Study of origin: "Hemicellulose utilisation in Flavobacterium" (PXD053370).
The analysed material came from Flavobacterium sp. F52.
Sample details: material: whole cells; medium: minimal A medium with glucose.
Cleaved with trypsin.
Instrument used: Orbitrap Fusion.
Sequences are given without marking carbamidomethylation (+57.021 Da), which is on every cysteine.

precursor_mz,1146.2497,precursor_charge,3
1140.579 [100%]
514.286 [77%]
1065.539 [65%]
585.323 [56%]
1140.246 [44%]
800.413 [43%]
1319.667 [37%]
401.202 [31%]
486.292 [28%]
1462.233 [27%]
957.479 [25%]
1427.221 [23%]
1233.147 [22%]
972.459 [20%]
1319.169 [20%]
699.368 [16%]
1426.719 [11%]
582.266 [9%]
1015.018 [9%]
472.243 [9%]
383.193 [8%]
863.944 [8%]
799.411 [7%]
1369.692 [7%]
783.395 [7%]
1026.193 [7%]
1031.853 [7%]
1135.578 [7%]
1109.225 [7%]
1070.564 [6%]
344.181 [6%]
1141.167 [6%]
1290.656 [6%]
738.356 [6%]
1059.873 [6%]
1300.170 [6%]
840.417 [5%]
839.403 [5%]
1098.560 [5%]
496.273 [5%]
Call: IETGVANTGDPVEIIGMGAEKLTSTITGVEMFR (about even, 60%)
Neutral mass: 3435.727 Da
Annotation: 344.181 = b3; 383.193 = b4-H2O; 401.202 = b4; 582.266 = y4; 738.356 = y6; 839.403 = y7; 1031.853 = y30^3; 1065.539 = y31^3; 1098.560 = b22^2; 1140.246 = prec-H2O^3; 1140.579 = y10; 1290.656 = b26-H2O^2; 1369.692 = b28-H2O^2